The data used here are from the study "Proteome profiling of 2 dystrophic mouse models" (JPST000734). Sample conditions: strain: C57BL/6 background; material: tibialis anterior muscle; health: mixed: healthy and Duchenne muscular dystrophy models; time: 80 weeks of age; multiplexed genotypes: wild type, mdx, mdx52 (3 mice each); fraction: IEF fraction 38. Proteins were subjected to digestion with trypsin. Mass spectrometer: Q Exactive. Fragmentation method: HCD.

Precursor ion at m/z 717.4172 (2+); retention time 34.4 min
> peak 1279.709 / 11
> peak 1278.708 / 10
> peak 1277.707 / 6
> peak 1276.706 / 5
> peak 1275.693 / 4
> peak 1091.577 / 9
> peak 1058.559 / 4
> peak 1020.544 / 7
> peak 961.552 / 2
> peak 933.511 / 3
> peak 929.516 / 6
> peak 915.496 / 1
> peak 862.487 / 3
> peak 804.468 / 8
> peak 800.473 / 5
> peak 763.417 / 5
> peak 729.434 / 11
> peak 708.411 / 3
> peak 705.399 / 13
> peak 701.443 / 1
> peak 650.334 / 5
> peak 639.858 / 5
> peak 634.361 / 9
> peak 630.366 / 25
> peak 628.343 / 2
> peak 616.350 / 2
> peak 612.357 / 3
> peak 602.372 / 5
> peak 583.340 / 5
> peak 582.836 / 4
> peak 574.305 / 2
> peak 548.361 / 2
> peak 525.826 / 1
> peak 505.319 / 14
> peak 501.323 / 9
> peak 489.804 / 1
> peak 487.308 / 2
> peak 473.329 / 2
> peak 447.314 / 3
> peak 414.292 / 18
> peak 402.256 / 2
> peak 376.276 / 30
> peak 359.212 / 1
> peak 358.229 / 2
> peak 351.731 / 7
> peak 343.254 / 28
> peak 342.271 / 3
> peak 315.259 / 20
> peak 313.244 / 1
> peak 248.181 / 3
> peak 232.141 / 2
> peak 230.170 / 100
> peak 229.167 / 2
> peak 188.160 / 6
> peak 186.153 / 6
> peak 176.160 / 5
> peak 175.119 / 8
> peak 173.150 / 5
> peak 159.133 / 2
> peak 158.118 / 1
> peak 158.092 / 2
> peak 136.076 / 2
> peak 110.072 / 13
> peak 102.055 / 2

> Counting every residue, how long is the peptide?
9 residues in total.

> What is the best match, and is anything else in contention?
  [+229.1629]-IASEVAEEK[+229.1629] (99%)

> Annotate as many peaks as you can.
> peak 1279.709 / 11 [?]
> peak 1278.708 / 10 [?]
> peak 1277.707 / 6 [?]
> peak 1276.706 / 5 [?]
> peak 1275.693 / 4 [?]
> peak 1091.577 / 9 [y8]
> peak 1058.559 / 4 [b8]
> peak 1020.544 / 7 [y7]
> peak 961.552 / 2 [?]
> peak 933.511 / 3 [y6]
> peak 929.516 / 6 [b7]
> peak 915.496 / 1 [y6-H2O]
> peak 862.487 / 3 [?]
> peak 804.468 / 8 [y5]
> peak 800.473 / 5 [b6]
> peak 763.417 / 5 [?]
> peak 729.434 / 11 [b5]
> peak 708.411 / 3 [precursor-H2O(2+)]
> peak 705.399 / 13 [y4]
> peak 701.443 / 1 [a5]
> peak 650.334 / 5 [?]
> peak 639.858 / 5 [?]
> peak 634.361 / 9 [y3]
> peak 630.366 / 25 [b4]
> peak 628.343 / 2 [?]
> peak 616.350 / 2 [y3-H2O]
> peak 612.357 / 3 [b4-H2O]
> peak 602.372 / 5 [a4]
> peak 583.340 / 5 [?]
> peak 582.836 / 4 [?]
> peak 574.305 / 2 [?]
> peak 548.361 / 2 [?]
> peak 525.826 / 1 [?]
> peak 505.319 / 14 [y2]
> peak 501.323 / 9 [b3]
> peak 489.804 / 1 [?]
> peak 487.308 / 2 [y2-H2O]
> peak 473.329 / 2 [a3]
> peak 447.314 / 3 [?]
> peak 414.292 / 18 [b2]
> peak 402.256 / 2 [?]
> peak 376.276 / 30 [y1]
> peak 359.212 / 1 [?]
> peak 358.229 / 2 [?]
> peak 351.731 / 7 [?]
> peak 343.254 / 28 [b1]
> peak 342.271 / 3 [?]
> peak 315.259 / 20 [a1]
> peak 313.244 / 1 [?]
> peak 248.181 / 3 [?]
> peak 232.141 / 2 [?]
> peak 230.170 / 100 [cleaved tag]
> peak 229.167 / 2 [?]
> peak 188.160 / 6 [?]
> peak 186.153 / 6 [?]
> peak 176.160 / 5 [?]
> peak 175.119 / 8 [?]
> peak 173.150 / 5 [?]
> peak 159.133 / 2 [?]
> peak 158.118 / 1 [?]
> peak 158.092 / 2 [?]
> peak 136.076 / 2 [?]
> peak 110.072 / 13 [?]
> peak 102.055 / 2 [Imm-E]

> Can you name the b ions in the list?
b1, b2, b3, b4, b5, b6, b7 and b8.

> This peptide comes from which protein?
Glycerol-3-phosphate dehydrogenase [NAD(+)], cytoplasmic (Gpd1, P13707), residues 152 to 160.